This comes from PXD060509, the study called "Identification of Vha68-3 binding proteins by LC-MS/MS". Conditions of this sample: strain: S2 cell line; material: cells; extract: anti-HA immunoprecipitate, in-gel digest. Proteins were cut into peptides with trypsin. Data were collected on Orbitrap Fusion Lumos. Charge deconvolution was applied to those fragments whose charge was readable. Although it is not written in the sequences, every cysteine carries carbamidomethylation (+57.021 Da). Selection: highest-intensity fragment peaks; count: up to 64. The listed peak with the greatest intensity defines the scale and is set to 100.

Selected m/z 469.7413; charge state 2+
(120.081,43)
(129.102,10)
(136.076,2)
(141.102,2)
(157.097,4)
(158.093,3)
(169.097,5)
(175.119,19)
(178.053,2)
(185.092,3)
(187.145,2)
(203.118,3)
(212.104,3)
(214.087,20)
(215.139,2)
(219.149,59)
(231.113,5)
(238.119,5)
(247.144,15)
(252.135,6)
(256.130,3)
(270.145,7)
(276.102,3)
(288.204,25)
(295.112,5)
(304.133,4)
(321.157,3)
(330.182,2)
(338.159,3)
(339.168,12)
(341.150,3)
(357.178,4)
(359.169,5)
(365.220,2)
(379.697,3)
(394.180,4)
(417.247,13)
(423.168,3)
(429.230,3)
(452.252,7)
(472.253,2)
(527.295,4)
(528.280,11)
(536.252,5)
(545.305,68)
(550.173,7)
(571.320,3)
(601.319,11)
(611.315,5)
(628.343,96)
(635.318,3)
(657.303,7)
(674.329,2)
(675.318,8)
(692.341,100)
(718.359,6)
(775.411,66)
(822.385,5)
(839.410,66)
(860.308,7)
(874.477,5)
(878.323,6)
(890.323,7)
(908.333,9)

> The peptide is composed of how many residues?
Peptide length = 7 residues.

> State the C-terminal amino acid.
Arginine, R.

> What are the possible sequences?
  VFM[+15.9949]QELR (99%)

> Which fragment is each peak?
y5 692.34; y5-CH4SO 628.34; y4 545.31; y6 839.41; y6-CH4SO 775.41; a2 219.15; F immonium 120.08; y2 288.20; y1 175.12; b2 247.14; y3 417.25; y4-NH3 528.28; y5-NH3 675.32; y6-NH3 822.39; FM[+15.9949] internal 295.11; y4-H2O 527.30; b3 394.18; M[+15.9949]Q internal 276.10; y1-NH3 158.09; FM[+15.9949]Q internal 423.17; y5-NH3(2+) 338.16; y5-H2O 674.33; b3-CH4SO 330.18

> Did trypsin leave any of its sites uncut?
Missed cleavages: none.

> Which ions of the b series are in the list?
b2 and b3.